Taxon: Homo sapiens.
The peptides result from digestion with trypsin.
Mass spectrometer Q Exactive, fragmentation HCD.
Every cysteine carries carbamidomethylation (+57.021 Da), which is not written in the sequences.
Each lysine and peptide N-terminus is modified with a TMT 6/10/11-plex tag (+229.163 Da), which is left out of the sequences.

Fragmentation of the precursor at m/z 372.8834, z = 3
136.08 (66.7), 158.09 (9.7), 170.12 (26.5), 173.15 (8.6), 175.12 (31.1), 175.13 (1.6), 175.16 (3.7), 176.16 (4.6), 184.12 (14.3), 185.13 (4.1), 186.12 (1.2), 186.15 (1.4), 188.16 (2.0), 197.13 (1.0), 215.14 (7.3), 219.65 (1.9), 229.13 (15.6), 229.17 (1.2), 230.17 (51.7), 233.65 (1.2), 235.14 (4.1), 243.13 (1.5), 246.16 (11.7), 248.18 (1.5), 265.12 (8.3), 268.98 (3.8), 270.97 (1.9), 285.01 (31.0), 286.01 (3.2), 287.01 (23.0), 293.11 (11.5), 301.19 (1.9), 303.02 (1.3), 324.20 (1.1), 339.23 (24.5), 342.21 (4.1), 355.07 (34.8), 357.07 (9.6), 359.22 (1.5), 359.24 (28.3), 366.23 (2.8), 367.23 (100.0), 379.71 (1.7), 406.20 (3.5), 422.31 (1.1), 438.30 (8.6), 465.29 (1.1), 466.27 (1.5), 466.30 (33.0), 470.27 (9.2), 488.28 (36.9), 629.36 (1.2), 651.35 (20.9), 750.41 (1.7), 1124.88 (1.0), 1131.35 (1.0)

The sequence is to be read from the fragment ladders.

Precursor record: m/z 372.8834 | charge 3+ | neutral mass 1115.628 Da.

y series, C-terminal residue first, counted from water plus a proton (19.018):
y1 175.12: +156.10 = R
y2 246.16: +71.04 = A
y3 359.24: +113.08 = L/I
y4 488.28: +129.04 = E
y5 651.35: +163.07 = Y
y6 750.41: +99.06 = V
Whole peptide (MH+) minus the last y ion: 366.23 = H with the terminal +229.16

b ladder as read from the N-terminus, with a proton (1.007) as the base:
b1 367.23: +366.22 = H with the terminal +229.16
b2 466.30: +99.07 = V
b3 629.36: +163.06 = Y

The match is HVYEIAR (calculated mass 1115.629 Da). The steps do not tell L from I, so the letters chosen there are not shown by the ladders.

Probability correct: 0.99
Labelled peaks: {"367.23": "b1", "136.08": "Imm-Y", "230.17": "whole tag", "488.28": "y4", "466.30": "b2", "175.12": "y1", "359.24": "y3", "339.23": "a1", "651.35": "y5", "229.13": "y2-NH3", "184.12": "b1(2+)", "246.16": "y2", "293.11": "internal-YE", "158.09": "y1-NH3", "470.27": "y4-H2O", "438.30": "a2", "265.12": "internal-YE-CO", "215.14": "internal-EI-CO", "342.21": "y3-NH3", "185.13": "internal-IA", "406.20": "internal-YEI", "379.71": "b4(2+)", "750.41": "y6", "243.13": "internal-EI", "629.36": "b3", "233.65": "b2(2+)"}